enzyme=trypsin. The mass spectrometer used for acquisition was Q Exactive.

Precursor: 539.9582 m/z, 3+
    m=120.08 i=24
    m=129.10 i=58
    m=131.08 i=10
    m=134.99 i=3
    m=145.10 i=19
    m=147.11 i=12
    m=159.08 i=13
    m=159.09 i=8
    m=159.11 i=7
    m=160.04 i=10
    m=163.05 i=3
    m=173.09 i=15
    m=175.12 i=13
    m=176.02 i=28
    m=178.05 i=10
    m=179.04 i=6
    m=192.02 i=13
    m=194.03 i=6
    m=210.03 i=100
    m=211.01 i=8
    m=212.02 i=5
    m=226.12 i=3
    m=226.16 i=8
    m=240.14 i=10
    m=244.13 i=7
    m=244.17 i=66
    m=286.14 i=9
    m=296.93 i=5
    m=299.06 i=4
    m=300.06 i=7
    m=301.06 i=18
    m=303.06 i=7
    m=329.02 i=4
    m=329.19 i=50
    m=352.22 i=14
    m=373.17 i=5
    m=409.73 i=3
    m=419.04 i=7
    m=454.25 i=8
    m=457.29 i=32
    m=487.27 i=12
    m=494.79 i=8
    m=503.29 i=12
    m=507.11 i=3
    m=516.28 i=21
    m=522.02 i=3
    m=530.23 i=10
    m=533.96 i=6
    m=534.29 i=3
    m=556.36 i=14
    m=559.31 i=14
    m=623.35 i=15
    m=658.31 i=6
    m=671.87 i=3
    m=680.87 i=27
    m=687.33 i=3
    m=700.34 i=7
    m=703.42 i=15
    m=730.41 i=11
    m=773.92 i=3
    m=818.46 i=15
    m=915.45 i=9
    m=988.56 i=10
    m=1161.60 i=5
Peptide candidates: {"ASVDKEGIDFVKPGR": "99%"}
PTMs: none
Elemental formula: C71H116N20O23
Calculated mass: 1616.8522 Da
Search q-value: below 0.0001
Assignments: 175.12 -> y1 | 329.19 -> y3 | 457.29 -> y4 | 556.36 -> y5 | 703.42 -> y6 | 352.22 -> y6++ | 818.46 -> y7 | 409.73 -> y7++ | 988.56 -> y9 | 494.79 -> y9++ | 559.31 -> y10++ | 623.35 -> y11++ | 680.87 -> y12++ | 454.25 -> y12+++ | 730.41 -> y13++ | 487.27 -> y13+++ | 773.92 -> y14++ | 516.28 -> y14+++ | 159.08 -> b2 | 373.17 -> b4 | 687.33 -> b7 | 915.45 -> b9 | 671.87 -> y12-H2O++ | 240.14 -> b3-H2O | 131.08 -> a2 | 533.96 -> parent-H2O+++ | 534.29 -> parent-NH3+++ | 286.14 -> int. GID | 120.08 -> immonium F